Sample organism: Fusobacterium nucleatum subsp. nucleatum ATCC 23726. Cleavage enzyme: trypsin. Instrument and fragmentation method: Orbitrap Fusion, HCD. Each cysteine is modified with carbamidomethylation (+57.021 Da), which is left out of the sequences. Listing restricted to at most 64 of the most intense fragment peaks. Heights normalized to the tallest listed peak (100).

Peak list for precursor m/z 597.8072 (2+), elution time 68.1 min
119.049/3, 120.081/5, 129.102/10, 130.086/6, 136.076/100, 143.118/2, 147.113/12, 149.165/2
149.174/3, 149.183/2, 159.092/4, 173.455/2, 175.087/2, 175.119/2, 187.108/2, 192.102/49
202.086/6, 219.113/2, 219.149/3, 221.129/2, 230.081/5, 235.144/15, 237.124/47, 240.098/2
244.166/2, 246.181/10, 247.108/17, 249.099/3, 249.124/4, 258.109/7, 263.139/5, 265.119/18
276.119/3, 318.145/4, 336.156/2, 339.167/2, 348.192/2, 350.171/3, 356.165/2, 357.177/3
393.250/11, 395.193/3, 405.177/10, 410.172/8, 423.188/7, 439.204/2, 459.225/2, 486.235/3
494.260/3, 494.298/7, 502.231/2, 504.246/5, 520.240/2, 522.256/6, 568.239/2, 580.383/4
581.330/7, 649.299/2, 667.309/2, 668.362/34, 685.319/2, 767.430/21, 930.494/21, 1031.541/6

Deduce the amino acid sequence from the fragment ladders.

Precursor m/z 597.8072, charge 2+, neutral mass 1193.600 Da.

Reading from the C-terminal end, the y series starts at water plus a proton (19.018):
y1 147.113: +128.095 = K
y2 246.181: +99.068 = V
y3 393.250: +147.069 = F
y4 494.298: +101.048 = T
y5 581.330: +87.032 = S
y6 668.362: +87.032 = S
y7 767.430: +99.068 = V
y8 930.494: +163.064 = Y
y9 1031.541: +101.047 = T
Subtracting the last y ion from MH+: 163.07 = Y

The matched peptide reads YTYVSSTFVK and has a calculated mass of 1193.597 Da.

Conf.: 99%
Peak assignments:
  136.076 Y immonium
  237.124 a2
  668.362 y6
  767.430 y7
  930.494 y8
  265.119 b2
  247.108 b2-H2O
  235.144 internal YV-CO
  147.113 y1
  393.250 y3
  246.181 y2
  129.102 y1-H2O
  410.172 b3-H2O
  581.330 y5
  423.188 internal SSTF
  258.109 internal SST-H2O
  494.298 y4
  1031.541 y9
  130.086 y1-NH3
  263.139 internal YV
  120.081 F immonium
  318.145 internal STF-H2O
  249.124 internal TF
  276.119 internal SST
  350.171 internal YVS
  336.156 internal STF
  221.129 internal TF-CO
  187.108 internal VS
  348.192 internal TFV